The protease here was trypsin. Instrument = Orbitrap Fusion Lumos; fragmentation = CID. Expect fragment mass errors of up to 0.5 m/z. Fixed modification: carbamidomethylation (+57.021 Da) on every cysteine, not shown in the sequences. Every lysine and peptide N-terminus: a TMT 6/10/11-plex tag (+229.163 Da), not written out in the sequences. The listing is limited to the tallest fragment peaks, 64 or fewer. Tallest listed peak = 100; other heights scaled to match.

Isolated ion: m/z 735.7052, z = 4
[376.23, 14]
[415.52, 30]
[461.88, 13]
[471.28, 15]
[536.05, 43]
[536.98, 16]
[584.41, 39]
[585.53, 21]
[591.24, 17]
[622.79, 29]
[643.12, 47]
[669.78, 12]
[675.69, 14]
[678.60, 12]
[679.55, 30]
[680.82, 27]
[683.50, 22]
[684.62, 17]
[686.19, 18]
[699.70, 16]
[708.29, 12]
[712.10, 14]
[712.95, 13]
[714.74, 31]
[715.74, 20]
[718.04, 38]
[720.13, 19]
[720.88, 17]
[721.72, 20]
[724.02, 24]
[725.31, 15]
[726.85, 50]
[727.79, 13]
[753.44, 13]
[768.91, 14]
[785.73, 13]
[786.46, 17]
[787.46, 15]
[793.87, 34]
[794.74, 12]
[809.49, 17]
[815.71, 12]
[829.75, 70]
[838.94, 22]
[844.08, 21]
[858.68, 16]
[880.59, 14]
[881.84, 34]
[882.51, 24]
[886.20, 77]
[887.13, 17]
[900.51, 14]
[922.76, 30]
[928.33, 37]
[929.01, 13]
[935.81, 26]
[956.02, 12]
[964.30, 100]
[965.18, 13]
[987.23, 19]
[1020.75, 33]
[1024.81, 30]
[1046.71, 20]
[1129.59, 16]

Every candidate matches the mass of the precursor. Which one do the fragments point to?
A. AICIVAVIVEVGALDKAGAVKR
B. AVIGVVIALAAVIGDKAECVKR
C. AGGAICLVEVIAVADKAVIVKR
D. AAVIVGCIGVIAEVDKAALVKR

D - AAVIVGCIGVIAEVDKAALVKR. How many b and y ions match? 8 for A, 6 for B, 5 for C and 22 for D.

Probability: 0.99
Assigned peaks: y14^2+ 964.30, y12^2+ 886.20, y11^2+ 829.75, y14^3+ 643.12, b4 584.41, y15^2+ 1020.75, b21^3+ 922.76, y13^2+ 935.81, b7-18 882.51, b5 683.50, b3 471.28, b7 900.51, y5 815.71